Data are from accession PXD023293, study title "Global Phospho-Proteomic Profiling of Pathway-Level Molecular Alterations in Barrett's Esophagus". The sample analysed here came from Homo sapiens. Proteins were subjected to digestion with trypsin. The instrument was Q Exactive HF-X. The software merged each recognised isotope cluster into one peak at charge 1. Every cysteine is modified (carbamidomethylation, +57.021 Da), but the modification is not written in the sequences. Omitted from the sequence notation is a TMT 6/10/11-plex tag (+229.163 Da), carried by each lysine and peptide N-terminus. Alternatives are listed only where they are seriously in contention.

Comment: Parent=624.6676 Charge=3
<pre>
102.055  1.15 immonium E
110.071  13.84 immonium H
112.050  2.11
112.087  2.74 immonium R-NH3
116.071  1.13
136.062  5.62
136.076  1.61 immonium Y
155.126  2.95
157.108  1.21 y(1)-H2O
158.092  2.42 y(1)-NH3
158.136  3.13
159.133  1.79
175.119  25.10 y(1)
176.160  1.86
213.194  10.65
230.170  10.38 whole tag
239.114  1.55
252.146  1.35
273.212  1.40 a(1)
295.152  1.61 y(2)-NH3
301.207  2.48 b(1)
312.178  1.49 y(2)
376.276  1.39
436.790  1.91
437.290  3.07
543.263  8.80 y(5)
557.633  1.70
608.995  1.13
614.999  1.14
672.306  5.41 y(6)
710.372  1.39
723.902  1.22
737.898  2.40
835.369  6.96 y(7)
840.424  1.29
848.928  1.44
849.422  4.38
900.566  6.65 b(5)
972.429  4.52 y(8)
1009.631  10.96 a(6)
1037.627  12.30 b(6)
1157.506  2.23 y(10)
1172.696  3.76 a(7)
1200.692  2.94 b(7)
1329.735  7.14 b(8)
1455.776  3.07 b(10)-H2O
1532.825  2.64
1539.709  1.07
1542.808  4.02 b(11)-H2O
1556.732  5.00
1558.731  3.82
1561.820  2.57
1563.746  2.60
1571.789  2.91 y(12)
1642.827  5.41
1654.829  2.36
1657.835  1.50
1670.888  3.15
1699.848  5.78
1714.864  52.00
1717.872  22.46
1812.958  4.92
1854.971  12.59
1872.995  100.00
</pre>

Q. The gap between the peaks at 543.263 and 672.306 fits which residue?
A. Observed 129.043, residue mass 129.043, matched to glutamate (E).

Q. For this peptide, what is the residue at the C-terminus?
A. Arginine, symbol R.

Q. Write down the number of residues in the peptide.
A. The peptide is 13 residues long.

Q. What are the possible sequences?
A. AGKGQHYEGSSHR (99%)